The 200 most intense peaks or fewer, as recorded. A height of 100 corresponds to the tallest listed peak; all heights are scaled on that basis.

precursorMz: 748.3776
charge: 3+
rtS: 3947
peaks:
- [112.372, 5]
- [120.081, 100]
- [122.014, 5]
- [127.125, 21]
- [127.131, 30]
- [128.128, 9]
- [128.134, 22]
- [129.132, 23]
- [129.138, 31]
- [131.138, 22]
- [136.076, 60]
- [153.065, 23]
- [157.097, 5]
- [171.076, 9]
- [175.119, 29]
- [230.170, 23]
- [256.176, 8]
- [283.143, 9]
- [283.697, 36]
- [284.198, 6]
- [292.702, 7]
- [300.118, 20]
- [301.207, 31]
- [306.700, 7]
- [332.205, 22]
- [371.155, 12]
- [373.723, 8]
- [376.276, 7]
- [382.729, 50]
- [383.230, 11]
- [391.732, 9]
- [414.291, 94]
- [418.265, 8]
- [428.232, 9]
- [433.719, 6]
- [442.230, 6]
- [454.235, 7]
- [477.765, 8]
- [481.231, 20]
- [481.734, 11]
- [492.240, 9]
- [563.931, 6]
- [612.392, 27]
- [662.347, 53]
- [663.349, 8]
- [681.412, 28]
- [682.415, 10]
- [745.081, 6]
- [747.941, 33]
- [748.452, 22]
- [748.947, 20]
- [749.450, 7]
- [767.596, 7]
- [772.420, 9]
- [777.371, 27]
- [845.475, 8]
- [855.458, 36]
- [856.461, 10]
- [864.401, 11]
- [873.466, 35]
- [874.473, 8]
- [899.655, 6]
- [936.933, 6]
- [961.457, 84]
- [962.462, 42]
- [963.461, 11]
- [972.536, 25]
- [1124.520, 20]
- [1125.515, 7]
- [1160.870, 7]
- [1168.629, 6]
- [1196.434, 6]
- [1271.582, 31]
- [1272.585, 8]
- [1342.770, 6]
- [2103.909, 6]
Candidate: [TMT6plex]-AIPTC[Carbamidomethyl]TVFYPSDAVSTER
Assignment confidence: 99%
Modifications: a TMT 6/10/11-plex tag on the N-terminus and carbamidomethylation on C5; Elemental formula: C96[13C]4H156N23[15N]O32S; Theoretical neutral mass: 2242.1143 Da; Precursor error: -1.5 ppm; Bonds covered: 13 of 17; Protein match: Transketolase (TKTL2, A0A669DGC0); Stretches of unproven order: P3-T4, A13-V14, S15-E17
Annotation:
120.081,immonium F
127.125,reporter
127.131,reporter
128.128,reporter
128.134,reporter
129.132,reporter
129.138,reporter
131.138,reporter
136.076,immonium Y
175.119,y1
230.170,whole tag
300.118,int. PSD
301.207,b1
371.155,int. PSDA
414.291,b2
481.231,y9²⁺
481.734,y9²⁺ iso1
492.240,y4
612.392,b4
662.347,y6
663.349,y6 iso1
772.420,b5
777.371,y7
845.475,a6
855.458,b6-H2O
856.461,b6-H2O iso1
864.401,y8
873.466,b6
874.473,b6 iso1
961.457,y9
962.462,y9 iso1
963.461,y9 iso2
972.536,b7
1124.520,y10
1125.515,y10 iso1
1271.582,y11
1272.585,y11 iso1

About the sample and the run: Sample origin: Oreochromis niloticus niloticus. The peptides come from proteins digested with trypsin. Peptides were fragmented with HCD and the spectra were recorded on Q Exactive.